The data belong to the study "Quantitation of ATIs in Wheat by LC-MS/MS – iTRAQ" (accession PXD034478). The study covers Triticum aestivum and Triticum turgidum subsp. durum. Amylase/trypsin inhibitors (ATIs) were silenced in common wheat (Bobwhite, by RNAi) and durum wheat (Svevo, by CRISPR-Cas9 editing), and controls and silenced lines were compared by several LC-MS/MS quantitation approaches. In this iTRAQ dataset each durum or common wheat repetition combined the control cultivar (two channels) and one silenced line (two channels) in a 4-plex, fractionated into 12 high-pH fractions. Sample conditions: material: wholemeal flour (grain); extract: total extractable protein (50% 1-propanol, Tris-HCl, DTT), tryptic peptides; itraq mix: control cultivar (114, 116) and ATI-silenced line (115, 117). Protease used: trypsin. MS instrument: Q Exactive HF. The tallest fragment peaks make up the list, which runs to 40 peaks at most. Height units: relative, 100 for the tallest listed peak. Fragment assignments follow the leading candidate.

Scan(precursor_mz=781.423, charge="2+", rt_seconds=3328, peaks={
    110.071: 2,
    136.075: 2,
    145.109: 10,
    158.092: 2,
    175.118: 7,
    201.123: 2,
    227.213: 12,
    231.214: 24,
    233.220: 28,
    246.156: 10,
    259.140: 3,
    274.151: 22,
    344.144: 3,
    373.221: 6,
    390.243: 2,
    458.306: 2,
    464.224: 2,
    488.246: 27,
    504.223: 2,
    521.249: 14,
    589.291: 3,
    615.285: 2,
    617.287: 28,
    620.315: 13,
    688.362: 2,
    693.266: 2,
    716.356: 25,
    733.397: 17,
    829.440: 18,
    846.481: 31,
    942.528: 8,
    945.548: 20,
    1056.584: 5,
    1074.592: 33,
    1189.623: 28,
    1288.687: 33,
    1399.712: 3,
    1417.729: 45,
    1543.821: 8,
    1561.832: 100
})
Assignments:
- 175.118: y1 +R
- 464.224: y4 +GMT
- 521.249: y5 +G
- 620.315: y6 +V
- 733.397: y7 +L
- 846.481: y8 +L
- 945.548: y9 +V
- 1074.592: y10 +E
- 1189.623: y11 +D
- 1288.687: y12 +V
- 274.151: b1 +[iTRAQ4plex]-E
- 373.221: b2 +V
- 488.246: b3 +D
- 617.287: b4 +E
- 716.356: b5 +V
- 829.440: b6 +L
- 942.528: b7 +L
- 158.092: y1-NH3
- 259.140: y2-NH3
- 504.223: y5-NH3
- 1056.584: y10-H2O
- 246.156: a1
- 589.291: a4
- 688.362: a5
- 1561.832: precursor
- 344.144: int VDE
- 145.109: cleaved tag
Best match: [iTRAQ4plex]-EVDEVLLVGGMTR (secure)
Modified residues: an iTRAQ 4-plex tag on the N-terminus; Chemical formula: C64[13C]3H116N17[15N]O22S; Matched intensity: 78%; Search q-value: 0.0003; Measured neutral mass: 1560.831 Da